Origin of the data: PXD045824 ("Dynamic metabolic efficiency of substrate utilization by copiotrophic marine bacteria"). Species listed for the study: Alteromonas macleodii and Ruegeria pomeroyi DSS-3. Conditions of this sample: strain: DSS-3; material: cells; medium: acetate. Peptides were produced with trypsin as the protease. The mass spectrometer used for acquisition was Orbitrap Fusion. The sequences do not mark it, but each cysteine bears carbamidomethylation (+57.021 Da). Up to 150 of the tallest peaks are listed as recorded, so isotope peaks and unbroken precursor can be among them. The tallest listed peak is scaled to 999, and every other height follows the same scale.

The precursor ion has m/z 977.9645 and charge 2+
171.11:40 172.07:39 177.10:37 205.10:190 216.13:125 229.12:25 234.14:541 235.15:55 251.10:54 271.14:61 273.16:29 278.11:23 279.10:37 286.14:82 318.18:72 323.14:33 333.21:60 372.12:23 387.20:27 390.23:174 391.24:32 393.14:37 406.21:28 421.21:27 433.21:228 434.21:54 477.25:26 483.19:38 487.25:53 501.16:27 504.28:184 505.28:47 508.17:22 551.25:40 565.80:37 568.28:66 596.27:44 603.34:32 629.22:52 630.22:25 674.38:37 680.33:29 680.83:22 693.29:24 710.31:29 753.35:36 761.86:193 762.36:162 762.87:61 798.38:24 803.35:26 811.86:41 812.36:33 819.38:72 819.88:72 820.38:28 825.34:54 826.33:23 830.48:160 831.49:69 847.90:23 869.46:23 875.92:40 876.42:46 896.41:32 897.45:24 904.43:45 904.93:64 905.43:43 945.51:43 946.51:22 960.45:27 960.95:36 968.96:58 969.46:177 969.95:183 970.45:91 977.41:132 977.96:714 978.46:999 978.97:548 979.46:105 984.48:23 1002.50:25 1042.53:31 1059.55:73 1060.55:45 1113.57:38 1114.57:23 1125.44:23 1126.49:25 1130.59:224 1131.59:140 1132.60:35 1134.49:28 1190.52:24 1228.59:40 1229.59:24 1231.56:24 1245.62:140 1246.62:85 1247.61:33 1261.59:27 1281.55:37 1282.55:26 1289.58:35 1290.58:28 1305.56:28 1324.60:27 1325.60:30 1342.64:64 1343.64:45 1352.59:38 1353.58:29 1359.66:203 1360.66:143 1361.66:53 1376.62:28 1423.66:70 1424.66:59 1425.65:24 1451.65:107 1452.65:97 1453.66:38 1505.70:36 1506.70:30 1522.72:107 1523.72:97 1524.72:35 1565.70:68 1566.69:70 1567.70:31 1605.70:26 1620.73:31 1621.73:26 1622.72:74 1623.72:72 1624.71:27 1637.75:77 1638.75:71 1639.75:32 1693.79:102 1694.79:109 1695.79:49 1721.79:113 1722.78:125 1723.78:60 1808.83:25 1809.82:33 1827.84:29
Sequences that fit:
1. FGLDYNDANDRAVNGVSK [firm, 99%]
Modifications: none; Elemental formula: C83H127N25O30; Monoisotopic mass: 1953.9181 Da; Matched intensity: 91%; Bonds covered: 17 of 17; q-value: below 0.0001; Protein's organism: Ruegeria pomeroyi
Interpreted peaks:
y2 234.14
y3 333.21
y4 390.23
y5 504.28
y6 603.34
y7 674.38
y8 830.48
y9 945.51
y10 1059.55
y11 1130.59
y11^2 565.80
y12 1245.62
y13 1359.66
y13^2 680.33
y14 1522.72
y14^2 761.86
y15 1637.75
y15^2 819.38
y16^2 875.92
y17^2 904.43
b2 205.10
b3 318.18
b4 433.21
b5 596.27
b6 710.31
b7 825.34
b10 1125.44
b11 1281.55
b12 1352.59
b13 1451.65
b14 1565.70
b15 1622.72
b15^2 811.86
b16 1721.79
b17 1808.83
y2-H2O 216.13
y5-NH3 487.25
y10-NH3 1042.53
y11-NH3 1113.57
y12-NH3 1228.59
y13-NH3 1342.64
y14-NH3 1505.70
y14-NH3^2 753.35
y15-NH3 1620.73
b6-NH3 693.29
b15-NH3 1605.70
b15-NH3^2 803.35
b17-NH3^2 896.41
a2 177.10
a5 568.28
a13 1423.66
a16 1693.79
p-H2O^2 968.96
p-NH3^2 969.46
p^2 977.96
internal GL 171.11
internal NG 172.07
internal LD 229.12
internal DY-CO 251.10
internal VNG 271.14
internal YN 278.11
internal DY 279.10
internal GLD 286.14
internal DYN 393.14
internal DYND 508.17
y2 isotope 235.15
y4 isotope 391.24
b4 isotope 434.21
y5 isotope 505.28
y13^2 isotope 680.83
y14^2 isotope 762.36
y14^2 2nd isotope 762.87
b15^2 isotope 812.36
y15^2 isotope 819.88
y15^2 2nd isotope 820.38
y8 isotope 831.49
y16^2 isotope 876.42
y17^2 isotope 904.93
y17^2 2nd isotope 905.43
y9 isotope 946.51
p-NH3^2 isotope 969.95
p-NH3^2 2nd isotope 970.45
p^2 isotope 978.46
p^2 2nd isotope 978.97
p^2 3rd isotope 979.46
y10 isotope 1060.55
y11-NH3 isotope 1114.57
y11 isotope 1131.59
y11 2nd isotope 1132.60
y12-NH3 isotope 1229.59
y12 isotope 1246.62
y12 2nd isotope 1247.61
b11 isotope 1282.55
y13-NH3 isotope 1343.64
b12 isotope 1353.58
y13 isotope 1360.66
y13 2nd isotope 1361.66
a13 isotope 1424.66
a13 2nd isotope 1425.65
b13 isotope 1452.65
b13 2nd isotope 1453.66
y14-NH3 isotope 1506.70
y14 isotope 1523.72
y14 2nd isotope 1524.72
b14 isotope 1566.69
b14 2nd isotope 1567.70
y15-NH3 isotope 1621.73
b15 isotope 1623.72
b15 2nd isotope 1624.71
y15 isotope 1638.75
y15 2nd isotope 1639.75
a16 isotope 1694.79
a16 2nd isotope 1695.79
b16 isotope 1722.78
b16 2nd isotope 1723.78
b17 isotope 1809.82